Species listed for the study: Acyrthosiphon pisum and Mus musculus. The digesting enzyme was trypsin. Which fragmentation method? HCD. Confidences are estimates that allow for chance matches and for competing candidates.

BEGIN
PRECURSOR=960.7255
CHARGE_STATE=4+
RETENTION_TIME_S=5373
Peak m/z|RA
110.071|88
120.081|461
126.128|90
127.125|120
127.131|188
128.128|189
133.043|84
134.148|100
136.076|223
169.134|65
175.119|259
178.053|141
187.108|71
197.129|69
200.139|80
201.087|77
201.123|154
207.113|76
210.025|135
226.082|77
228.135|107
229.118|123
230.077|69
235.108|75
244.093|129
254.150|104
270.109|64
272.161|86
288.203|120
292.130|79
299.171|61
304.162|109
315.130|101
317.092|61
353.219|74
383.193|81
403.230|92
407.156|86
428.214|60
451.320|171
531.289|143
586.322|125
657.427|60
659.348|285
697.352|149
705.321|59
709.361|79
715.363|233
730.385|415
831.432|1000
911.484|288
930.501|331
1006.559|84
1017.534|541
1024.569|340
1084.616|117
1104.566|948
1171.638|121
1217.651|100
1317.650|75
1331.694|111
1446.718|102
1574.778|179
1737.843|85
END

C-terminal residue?
R = arginine.

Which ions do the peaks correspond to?
y1 +R at 175.119 | y2 +E at 304.162 | y3 +V at 403.230 | y4 +Q at 531.289 | y5 +Q at 659.348 | y6 +A at 730.385 | y7 +T at 831.432 | y8 +V at 930.501 | y9 +S at 1017.534 | y10 +S at 1104.566 | y11 +L at 1217.651 | y12 +N at 1331.694 | y13 +D at 1446.718 | y15 +GA at 1574.778 | y16 +Y at 1737.843 | b3 +IGT at 272.161 | b6 +VSQ at 586.322 | b7 +E at 715.363 | b9 +PV at 911.484 | b10 +L at 1024.569 | b11 +F at 1171.638 | b3-H2O at 254.150 | b4-H2O at 353.219 | b7-H2O at 697.352 | b10-H2O at 1006.559 | int(PV-CO) at 169.134 | int(VS) at 187.108 | int(PV) at 197.129 | int(NI-CO) at 200.139 | int(AE) at 201.087 | int(TV) at 201.123 | int(FS-CO) at 207.113 | int(EN-H2O) at 226.082 | int(NI) at 228.135 | int(VE) at 229.118 | int(DN) at 230.077 | int(FS) at 235.108 | int(EN) at 244.093 | int(AYG) at 292.130 | int(NIA) at 299.171 | int(AEN) at 315.130 | int(YGAD) at 407.156 | int(AENI) at 428.214 | imm F at 120.081 | imm C(cam) at 133.043 | imm Y at 136.076

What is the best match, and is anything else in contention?
IGTVSQEPVLFSC[Carbamidomethyl]SVAENIAYGADNLSSVTAQQVER
Posterior probability: 99%

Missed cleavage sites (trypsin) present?
The peptide contains none.

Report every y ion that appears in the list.
y1, y2, y3, y4, y5, y6, y7, y8, y9, y10, y11, y12, y13, y15 and y16.

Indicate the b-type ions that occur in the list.
b3, b6, b7, b9, b10 and b11.

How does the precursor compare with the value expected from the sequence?
Taking 960.7244 as the calculated m/z, the error equals +1.2 ppm.